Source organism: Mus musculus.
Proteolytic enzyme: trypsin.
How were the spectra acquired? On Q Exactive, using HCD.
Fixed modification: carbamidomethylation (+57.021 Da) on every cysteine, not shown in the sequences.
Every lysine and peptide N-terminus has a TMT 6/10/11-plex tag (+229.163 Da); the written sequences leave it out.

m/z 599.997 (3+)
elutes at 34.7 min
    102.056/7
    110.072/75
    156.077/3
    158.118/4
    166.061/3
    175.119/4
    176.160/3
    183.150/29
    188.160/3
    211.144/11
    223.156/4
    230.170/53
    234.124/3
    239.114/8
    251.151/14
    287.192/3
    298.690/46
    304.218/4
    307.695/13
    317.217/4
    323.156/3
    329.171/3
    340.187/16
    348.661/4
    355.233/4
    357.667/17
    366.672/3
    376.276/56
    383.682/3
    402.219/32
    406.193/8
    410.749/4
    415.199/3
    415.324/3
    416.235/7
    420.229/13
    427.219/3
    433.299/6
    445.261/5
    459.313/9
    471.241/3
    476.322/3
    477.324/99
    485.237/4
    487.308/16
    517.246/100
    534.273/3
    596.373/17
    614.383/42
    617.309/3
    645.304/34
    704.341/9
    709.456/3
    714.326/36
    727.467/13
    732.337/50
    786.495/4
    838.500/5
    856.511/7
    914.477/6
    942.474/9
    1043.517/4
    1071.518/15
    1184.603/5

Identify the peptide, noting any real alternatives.
1) GDN(deam)QSPIELHTK (prob. 99%)

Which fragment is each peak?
{"517.246": "b3", "477.324": "y2", "110.072": "H immonium", "376.276": "y1", "230.170": "tag ion", "732.337": "b5", "298.690": "y3-H2O++", "614.383": "y3", "714.326": "b5-H2O", "645.304": "b4", "402.219": "b2", "183.150": "internal PI-CO", "596.373": "y3-H2O", "340.187": "internal PIE", "1071.518": "b8", "251.151": "internal LH", "307.695": "y3++", "727.467": "y4", "211.144": "internal PI", "459.313": "y2-H2O", "942.474": "b7", "704.341": "a5", "239.114": "internal HT", "856.511": "y5", "102.056": "E immonium", "914.477": "a7", "838.500": "y5-H2O", "1184.603": "b9", "355.233": "y4-H2O++", "1043.517": "a8", "223.156": "internal LH-CO", "287.192": "b1", "427.219": "internal SPIE", "709.456": "y4-H2O", "617.309": "a4"}